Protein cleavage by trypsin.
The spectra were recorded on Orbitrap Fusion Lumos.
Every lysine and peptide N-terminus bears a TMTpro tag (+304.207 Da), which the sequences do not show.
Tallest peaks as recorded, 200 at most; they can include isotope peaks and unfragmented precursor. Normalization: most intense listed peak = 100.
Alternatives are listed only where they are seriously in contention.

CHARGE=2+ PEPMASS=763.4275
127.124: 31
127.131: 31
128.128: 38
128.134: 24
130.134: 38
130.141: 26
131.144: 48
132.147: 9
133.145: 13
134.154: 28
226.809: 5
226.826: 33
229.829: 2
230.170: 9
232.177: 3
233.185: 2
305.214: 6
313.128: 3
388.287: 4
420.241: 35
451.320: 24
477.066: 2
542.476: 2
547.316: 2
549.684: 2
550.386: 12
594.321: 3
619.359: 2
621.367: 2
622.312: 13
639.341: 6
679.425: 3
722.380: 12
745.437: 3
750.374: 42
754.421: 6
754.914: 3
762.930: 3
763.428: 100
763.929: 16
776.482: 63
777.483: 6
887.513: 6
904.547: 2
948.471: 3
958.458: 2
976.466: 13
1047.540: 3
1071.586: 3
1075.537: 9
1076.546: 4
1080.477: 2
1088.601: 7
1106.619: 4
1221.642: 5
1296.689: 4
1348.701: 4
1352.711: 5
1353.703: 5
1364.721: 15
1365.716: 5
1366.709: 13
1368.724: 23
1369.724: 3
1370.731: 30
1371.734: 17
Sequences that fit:
1) DW[Oxidation]QPEVK - good, 90%
Modified residues: oxidation on W2
Formula: C57[13C]14H110N12[15N]4O20
Calculated mass: 1524.8433 Da
Mass error: -1.9 ppm
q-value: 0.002
Annotated peaks: 127.124 -> reporter ion, 127.131 -> reporter ion, 128.128 -> reporter ion, 128.134 -> reporter ion, 130.134 -> reporter ion, 130.141 -> reporter ion, 131.144 -> reporter ion, 132.147 -> reporter ion, 133.145 -> reporter ion, 134.154 -> reporter ion, 305.214 -> cleaved tag, 420.241 -> b1, 451.320 -> y1, 550.386 -> y2, 594.321 -> a2, 622.312 -> b2, 679.425 -> y3, 722.380 -> a3, 750.374 -> b3, 754.421 -> precursor-H2O++, 763.428 -> precursor++, 763.929 -> precursor++ M+1, 776.482 -> y4, 777.483 -> y4 M+1, 887.513 -> y5-NH3, 904.547 -> y5, 948.471 -> a5, 958.458 -> b5-H2O, 976.466 -> b5, 1047.540 -> a6, 1075.537 -> b6, 1076.546 -> b6 M+1, 1088.601 -> y6-H2O, 1106.619 -> y6